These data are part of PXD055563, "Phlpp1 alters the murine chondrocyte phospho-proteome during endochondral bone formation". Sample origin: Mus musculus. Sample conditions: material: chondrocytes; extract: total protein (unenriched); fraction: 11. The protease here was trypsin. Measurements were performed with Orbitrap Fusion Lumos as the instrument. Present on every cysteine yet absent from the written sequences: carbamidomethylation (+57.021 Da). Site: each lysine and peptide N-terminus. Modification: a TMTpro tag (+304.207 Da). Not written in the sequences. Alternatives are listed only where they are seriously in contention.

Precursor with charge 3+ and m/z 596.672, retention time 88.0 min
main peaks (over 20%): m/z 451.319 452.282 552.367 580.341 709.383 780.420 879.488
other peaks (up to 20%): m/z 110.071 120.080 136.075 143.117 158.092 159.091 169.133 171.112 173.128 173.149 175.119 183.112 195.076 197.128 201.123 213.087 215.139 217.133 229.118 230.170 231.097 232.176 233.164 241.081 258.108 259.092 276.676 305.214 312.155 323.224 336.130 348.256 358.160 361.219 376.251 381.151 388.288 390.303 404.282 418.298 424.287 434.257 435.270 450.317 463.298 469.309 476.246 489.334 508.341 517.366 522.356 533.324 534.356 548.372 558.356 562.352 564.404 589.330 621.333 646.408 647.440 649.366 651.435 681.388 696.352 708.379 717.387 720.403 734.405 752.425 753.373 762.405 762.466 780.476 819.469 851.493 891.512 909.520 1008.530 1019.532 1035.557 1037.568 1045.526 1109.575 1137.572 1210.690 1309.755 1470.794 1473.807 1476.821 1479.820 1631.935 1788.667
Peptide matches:
1) FQEAVEEVTK | confident
Modifications: only the fixed ones
Monoisotopic mass: 1786.9962 Da
Intensity explained: 71%
Bonds covered: 9 of 9
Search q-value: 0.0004
Source protein: Endoplasmic reticulum mannosyl-oligosaccharide 1,2-alpha-mannosidase (Man1b1, A2AJ15)
Protein positions: 376-385
Peaks accounted for: 780.420 [b4+] | 709.383 [b3+] | 552.367 [y2+] | 451.319 [y1+] | 580.341 [b2+] | 452.282 [b1+] | 879.488 [b5+] | 305.214 [tag ion] | 651.435 [y3+] | 241.081 [int EE-H2O] | 259.092 [int EE] | 1008.530 [b6+] | 120.080 [imm. F] | 752.425 [a4+] | 681.388 [a3+] | 1137.572 [b7+] | 201.123 [int VT] | 229.118 [int VE] | 780.476 [y4+] | 909.520 [y5+] | 851.493 [a5+] | 183.112 [int VT-H2O] | 424.287 [a1+] | 231.097 [int EE-CO] | 358.160 [int VEE] | 762.466 [y4-H2O+] | 143.117 [int AV-CO] | 171.112 [int AV] | 762.405 [b4-H2O+] | 258.108 [int QE] | 891.512 [y5-H2O+] | 173.128 [int VT-CO] | 1109.575 [a7+] | 534.356 [y2-H2O+]